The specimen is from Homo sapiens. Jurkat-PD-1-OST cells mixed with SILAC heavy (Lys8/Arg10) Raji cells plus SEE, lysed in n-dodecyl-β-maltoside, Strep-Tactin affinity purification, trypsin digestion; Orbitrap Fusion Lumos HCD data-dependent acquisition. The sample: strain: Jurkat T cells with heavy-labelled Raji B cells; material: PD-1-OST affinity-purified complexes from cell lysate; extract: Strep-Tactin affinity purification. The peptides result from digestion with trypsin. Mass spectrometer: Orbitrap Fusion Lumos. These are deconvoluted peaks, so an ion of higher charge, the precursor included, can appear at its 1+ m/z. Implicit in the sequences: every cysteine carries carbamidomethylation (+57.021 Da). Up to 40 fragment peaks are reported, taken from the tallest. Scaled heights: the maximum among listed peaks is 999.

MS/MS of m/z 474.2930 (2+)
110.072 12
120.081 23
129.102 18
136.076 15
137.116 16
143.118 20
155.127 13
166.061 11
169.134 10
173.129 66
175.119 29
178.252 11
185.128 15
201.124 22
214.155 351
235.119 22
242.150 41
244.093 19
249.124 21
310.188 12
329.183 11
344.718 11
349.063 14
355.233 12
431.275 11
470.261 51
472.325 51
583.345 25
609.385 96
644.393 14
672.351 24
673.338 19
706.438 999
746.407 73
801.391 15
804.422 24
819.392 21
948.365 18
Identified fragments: none made
Proposed peptide: unidentified
Observed mass: 946.571 Da